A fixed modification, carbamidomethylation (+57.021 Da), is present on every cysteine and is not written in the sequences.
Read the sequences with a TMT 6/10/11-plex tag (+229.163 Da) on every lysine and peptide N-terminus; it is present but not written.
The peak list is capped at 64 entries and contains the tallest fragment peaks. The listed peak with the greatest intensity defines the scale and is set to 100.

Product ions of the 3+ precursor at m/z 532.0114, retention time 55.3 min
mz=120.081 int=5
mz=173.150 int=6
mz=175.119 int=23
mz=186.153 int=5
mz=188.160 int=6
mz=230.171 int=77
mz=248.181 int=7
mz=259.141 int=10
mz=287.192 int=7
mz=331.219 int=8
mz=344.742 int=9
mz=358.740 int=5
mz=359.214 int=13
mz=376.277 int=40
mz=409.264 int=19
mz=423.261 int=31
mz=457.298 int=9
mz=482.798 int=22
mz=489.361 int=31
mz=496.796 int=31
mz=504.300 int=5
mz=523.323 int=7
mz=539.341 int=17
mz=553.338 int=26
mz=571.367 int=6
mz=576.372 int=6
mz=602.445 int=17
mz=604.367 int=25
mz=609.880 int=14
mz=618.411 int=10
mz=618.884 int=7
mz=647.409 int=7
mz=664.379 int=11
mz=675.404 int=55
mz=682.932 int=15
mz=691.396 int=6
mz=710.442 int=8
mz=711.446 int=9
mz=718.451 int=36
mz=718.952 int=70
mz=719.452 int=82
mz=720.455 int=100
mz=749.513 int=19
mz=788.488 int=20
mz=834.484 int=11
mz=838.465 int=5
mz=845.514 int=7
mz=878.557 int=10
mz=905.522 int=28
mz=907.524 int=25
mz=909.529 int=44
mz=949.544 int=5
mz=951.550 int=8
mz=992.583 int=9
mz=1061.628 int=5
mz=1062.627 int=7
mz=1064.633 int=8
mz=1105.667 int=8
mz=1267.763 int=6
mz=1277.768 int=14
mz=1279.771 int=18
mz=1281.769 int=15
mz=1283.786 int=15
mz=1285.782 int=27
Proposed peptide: EKEFLLK, almost certain, 99%
Modifications: only the fixed ones
Elemental formula: C67[13C]12H131N12[15N]3O18
Cleavages seen: 6 of 6
Protein match: Alpha-taxilin (Txlna, G3H949)
Species: Cricetulus griseus
Assigned peaks: 120.081: F immonium, 230.171: tag ion, 331.219: a(1), 358.740: b(2) 2+, 359.214: b(1), 376.277: y(1), 423.261: b(3) 2+, 489.361: y(2), 496.796: b(4) 2+, 553.338: b(5) 2+, 602.445: y(3), 609.880: b(6) 2+, 618.411: y(6) 2+, 749.513: y(4), 845.514: b(3), 878.557: y(5), 992.583: b(4), 1105.667: b(5)
Probable second peptide in the scan: GIGFAITR (2+), giving 175.119: y(1), 457.298: b(3), 604.367: b(4), 664.379: y(6), 675.404: b(5), 788.488: b(6)

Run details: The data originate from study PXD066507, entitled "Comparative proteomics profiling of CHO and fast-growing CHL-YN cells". Sample origin: Cricetulus griseus. The sample: tmt channels: CHO-K1-IgG cells, CHL-YN-IgG cells, lung tissue (triplicates); fraction: 12. Protease: trypsin. Spectra were acquired by HCD fragmentation; the instrument was Orbitrap Fusion Lumos.